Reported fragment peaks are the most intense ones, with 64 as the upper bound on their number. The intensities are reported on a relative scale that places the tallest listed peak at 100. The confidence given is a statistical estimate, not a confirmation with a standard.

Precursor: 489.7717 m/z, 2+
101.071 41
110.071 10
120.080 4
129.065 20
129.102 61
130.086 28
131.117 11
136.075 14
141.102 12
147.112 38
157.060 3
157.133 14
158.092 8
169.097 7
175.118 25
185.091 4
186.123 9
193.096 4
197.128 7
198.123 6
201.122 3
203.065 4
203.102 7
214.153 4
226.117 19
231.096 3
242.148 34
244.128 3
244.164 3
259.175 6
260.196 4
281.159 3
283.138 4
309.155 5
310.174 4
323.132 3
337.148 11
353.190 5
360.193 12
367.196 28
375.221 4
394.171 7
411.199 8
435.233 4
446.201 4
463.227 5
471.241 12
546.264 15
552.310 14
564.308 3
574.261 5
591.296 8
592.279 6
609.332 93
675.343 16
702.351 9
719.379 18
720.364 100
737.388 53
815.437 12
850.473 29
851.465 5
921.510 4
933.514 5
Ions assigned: y1 +K at 147.112, y2 +Y at 310.174, y3 +G at 367.196, y4 +K[Carbamidomethyl] at 552.310, y5 +G at 609.332, y6 +Q at 737.388, y7 +I at 850.473, y8 +A at 921.510, b2 +GA at 129.065, b3 +I at 242.148, y1-H2O at 129.102, y1-NH3 at 130.086, y6-NH3 at 720.364, a2 at 101.071, a3 at 214.153, int GK[Carbamidomethyl]GY at 463.227, Imm-Y at 136.075
Top candidate: GAIQGK[Carbamidomethyl]GYK
Conf.: 90%
Modified residues: carbamidomethylation on K6; Precursor error: -0.6 ppm; Cleavages seen: 8 of 8; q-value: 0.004; Protein match: Ecm33 protein (DASC09_057350, A0AAV5QUL4); Neutral mass: 977.529 Da

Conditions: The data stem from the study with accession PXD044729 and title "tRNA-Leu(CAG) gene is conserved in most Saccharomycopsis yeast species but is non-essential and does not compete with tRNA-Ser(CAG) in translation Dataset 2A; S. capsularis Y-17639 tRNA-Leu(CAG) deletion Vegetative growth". Source organism: Saccharomycopsis capsularis. Conditions of this sample: strain: NRRL Y-17639; genotype: tRNA-Leu(CAG) deletion; material: cells; medium: YPD agar; time: 3 days vegetative growth. The protein sample was treated with trypsin for digestion. Mass spectrometer: Q Exactive. The software merged each recognised isotope cluster into one peak at charge 1.